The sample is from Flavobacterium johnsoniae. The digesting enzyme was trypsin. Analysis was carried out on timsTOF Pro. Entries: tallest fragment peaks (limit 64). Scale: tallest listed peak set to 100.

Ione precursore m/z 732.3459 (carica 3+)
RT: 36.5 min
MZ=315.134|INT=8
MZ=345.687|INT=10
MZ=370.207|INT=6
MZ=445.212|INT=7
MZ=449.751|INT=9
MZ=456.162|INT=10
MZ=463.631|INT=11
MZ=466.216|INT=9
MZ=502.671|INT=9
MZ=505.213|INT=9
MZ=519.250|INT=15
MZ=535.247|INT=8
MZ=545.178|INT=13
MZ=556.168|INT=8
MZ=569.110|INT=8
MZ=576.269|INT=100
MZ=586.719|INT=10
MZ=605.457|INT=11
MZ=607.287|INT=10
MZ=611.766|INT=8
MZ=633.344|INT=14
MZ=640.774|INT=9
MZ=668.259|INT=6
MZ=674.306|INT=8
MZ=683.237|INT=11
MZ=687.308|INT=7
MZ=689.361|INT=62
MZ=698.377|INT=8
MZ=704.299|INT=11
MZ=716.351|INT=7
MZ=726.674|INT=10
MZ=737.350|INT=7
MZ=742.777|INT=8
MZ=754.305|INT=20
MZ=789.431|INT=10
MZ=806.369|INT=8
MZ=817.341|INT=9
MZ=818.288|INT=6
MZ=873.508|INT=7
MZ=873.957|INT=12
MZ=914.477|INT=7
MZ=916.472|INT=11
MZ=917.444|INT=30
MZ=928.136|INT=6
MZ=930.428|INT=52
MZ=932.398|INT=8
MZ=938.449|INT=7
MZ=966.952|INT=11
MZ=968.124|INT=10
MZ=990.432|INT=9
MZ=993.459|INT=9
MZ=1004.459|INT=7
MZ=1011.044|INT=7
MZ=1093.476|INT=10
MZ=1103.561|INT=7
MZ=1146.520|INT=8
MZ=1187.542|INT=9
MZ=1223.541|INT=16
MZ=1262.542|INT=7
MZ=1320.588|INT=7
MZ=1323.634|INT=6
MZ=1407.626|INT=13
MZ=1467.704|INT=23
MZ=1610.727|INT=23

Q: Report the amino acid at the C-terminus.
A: Arginine, R.

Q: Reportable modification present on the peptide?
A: No, none to report.

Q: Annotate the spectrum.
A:
m/z 519.250: y4
m/z 576.269: y5 +G
m/z 689.361: y6 +I
m/z 916.472: y8 +QV
m/z 917.444: y16 2+
m/z 817.341: b7
m/z 930.428: b8 +I
m/z 1093.476: b9 +Y
m/z 1407.626: b12 +EGQ
m/z 1262.542: b11-NH3
m/z 726.674: precursor-NH3 3+
m/z 315.134: internal EGQ

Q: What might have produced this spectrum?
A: FVDPNEDIYEGQVIGENTR
Estimated probability: 0.99
Not ruled out: n/a

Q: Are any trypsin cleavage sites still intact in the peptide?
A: No site was missed.

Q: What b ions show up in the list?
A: b7, b8, b9 and b12.